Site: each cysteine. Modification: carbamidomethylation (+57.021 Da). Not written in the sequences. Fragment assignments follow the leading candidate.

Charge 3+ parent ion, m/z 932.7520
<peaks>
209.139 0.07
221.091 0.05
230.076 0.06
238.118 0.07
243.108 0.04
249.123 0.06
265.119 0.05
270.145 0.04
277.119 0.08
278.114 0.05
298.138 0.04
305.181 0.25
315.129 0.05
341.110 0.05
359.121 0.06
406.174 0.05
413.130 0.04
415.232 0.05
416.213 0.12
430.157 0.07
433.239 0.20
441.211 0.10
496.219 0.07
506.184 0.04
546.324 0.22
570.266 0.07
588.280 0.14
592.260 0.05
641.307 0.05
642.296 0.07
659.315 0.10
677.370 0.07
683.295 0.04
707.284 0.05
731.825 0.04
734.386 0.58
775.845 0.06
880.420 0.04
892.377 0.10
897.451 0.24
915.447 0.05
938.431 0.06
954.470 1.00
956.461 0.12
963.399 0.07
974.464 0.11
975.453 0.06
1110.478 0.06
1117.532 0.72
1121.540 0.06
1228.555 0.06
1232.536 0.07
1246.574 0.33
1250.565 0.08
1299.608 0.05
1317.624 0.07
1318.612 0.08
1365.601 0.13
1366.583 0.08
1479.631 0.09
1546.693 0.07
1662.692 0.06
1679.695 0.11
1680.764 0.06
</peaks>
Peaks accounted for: int(YG) = 221.09; int(DN) = 230.08; b_3 = 243.11; int(TF) = 249.12; int(FE) = 277.12; int(GYG) = 278.11; y_3 = 305.18; int(NAE) = 315.13; int(EDN-H2O) = 341.11; int(EDN) = 359.12; y_4-H2O = 415.23; y_4-NH3 = 416.21; int(EDNA) = 430.16; y_4 = 433.24; b_5 = 441.21; y_5 = 546.32; b_6-H2O = 570.27; b_6 = 588.28; b_7-H2O = 641.31; b_7-NH3 = 642.30; b_7 = 659.32; y_6 = 677.37; y_7 = 734.39; y_8-NH3 = 880.42; y_8 = 897.45; y_9 = 954.47; b_10-H2O = 956.46; b_10 = 974.46; y_10 = 1117.53; b_11 = 1121.54; y_11-H2O = 1228.56; b_12-H2O = 1232.54; y_11 = 1246.57; b_12 = 1250.57; y_12-H2O = 1299.61; y_12 = 1317.62; b_13 = 1365.60; b_14 = 1479.63; y_14 = 1546.69; b_16-NH3 = 1662.69; b_16 = 1679.70
Putative peptide: GQGPTFAN[Deamidated]SLFEDNAEYGYGMLQGTK - 95%
PTMs: deamidation on N8; Calculated mass: 2795.2385 Da; Precursor error: -1.5 ppm; Matched intensity: 82%; Protein match: Pyruvate:ferredoxin oxidoreductase (nifJ, E6MEU9); Organism: Pseudoramibacter alactolyticus; Order not shown by the fragments: G1-G3, P4-T5, N8-L10, G24-K26

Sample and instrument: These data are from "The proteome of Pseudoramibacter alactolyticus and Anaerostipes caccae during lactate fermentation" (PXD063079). Species listed for the study: Anaerostipes caccae and Pseudoramibacter alactolyticus. Conditions of this sample: material: cells; time: mid-exponential phase. Protein cleavage by trypsin. Which instrument and fragmentation? Q Exactive and HCD.